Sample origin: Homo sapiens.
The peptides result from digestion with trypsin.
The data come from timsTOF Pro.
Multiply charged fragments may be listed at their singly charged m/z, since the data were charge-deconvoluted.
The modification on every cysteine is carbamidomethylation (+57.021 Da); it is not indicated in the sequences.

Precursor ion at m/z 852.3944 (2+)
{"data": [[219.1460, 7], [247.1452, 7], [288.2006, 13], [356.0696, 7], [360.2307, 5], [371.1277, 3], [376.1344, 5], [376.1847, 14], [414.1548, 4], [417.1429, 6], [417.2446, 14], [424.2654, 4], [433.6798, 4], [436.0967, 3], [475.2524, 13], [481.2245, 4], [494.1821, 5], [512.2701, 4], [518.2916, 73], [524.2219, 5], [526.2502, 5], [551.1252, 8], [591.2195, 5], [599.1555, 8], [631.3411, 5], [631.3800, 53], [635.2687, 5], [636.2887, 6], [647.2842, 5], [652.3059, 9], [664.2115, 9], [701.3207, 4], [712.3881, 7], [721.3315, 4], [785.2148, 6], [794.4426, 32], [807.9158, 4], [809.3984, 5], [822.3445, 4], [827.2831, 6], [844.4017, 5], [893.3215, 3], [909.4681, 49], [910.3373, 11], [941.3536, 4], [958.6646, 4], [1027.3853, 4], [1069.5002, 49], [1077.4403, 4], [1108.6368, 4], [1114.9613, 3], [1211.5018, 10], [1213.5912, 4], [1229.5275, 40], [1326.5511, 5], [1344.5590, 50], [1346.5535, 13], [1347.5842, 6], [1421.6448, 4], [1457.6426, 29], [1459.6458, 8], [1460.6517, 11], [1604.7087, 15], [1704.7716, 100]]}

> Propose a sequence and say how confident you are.
VFLDCCN(deam)YITELR - secure

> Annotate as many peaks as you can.
219.1460 a2, 247.1452 b2, 288.2006 y2, 360.2307 b3, 376.1847 int(FLD), 417.2446 y3, 436.0967 int(DCC), 475.2524 b4, 518.2916 y4, 526.2502 y8-H2O++, 551.1252 int(DCCN(deam)), 599.1555 int(CCN(deam)Y), 631.3800 y5, 794.4426 y6, 893.3215 b7-NH3, 909.4681 y7, 910.3373 b7, 1069.5002 y8, 1211.5018 y9-H2O, 1229.5275 y9, 1326.5511 y10-H2O, 1344.5590 y10, 1457.6426 y11, 1604.7087 y12

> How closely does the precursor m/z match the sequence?
The m/z calculates to 852.3920, so the error is +2.8 ppm.

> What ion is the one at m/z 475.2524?
m/z 475.2524: b4, the first 4 residues (VFLD), charge 1+.

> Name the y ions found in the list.
y2, y3, y4, y5, y6, y7, y8, y9, y10, y11 and y12.